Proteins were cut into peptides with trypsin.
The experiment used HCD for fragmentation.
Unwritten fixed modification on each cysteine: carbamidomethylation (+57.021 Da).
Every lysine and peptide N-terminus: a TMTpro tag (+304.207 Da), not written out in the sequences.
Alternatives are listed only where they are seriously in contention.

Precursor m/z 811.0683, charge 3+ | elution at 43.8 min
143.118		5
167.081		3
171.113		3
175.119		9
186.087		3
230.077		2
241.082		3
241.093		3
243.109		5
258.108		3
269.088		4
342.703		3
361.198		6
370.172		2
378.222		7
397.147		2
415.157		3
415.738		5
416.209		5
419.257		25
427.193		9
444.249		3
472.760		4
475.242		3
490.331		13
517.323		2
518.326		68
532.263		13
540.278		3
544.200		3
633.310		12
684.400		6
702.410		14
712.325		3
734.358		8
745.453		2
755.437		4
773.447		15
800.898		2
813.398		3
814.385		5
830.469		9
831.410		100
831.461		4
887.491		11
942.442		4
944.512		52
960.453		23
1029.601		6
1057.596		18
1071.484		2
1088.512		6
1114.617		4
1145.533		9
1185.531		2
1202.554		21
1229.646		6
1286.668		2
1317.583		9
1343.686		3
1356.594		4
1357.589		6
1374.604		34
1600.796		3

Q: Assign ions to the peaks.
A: {"175.119": "y1", "361.198": "y2", "475.242": "y3", "532.263": "y4", "633.310": "y5", "734.358": "y6", "831.410": "y7", "416.209": "y7++", "960.453": "y8", "1088.512": "y9", "1145.533": "y10", "1202.554": "y11", "1317.583": "y12", "1374.604": "y13", "419.257": "b1", "518.326": "b2", "702.410": "b4", "773.447": "b5", "830.469": "b6", "887.491": "b7", "944.512": "b8", "1057.596": "b9", "1114.617": "b10", "1229.646": "b11", "1286.668": "b12", "1343.686": "b13", "1600.796": "b15", "813.398": "y7-H2O", "814.385": "y7-NH3", "942.442": "y8-H2O", "1071.484": "y9-NH3", "1185.531": "y11-NH3", "1356.594": "y13-H2O", "684.400": "b4-H2O", "755.437": "b5-H2O", "490.331": "a2", "745.453": "a5", "1029.601": "a9", "143.118": "int(GI-CO)", "171.113": "int(GI)", "186.087": "int(GQ)", "230.077": "int(GDG)", "243.109": "int(GGQ)", "258.108": "int(QE)", "370.172": "int(PSAGG)", "427.193": "int(PSAGGG)", "1357.589": "y13-H2O iso1"}

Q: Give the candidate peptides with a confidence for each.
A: NVPSAGGGIGDGGQEPTTGNWR
Chance of being right: 0.99

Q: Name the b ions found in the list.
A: b1, b2, b4, b5, b6, b7, b8, b9, b10, b11, b12, b13 and b15.

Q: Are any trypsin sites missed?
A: None.

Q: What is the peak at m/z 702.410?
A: At m/z 702.410: b4, corresponding to the first 4 residues (NVPS), charge 1+.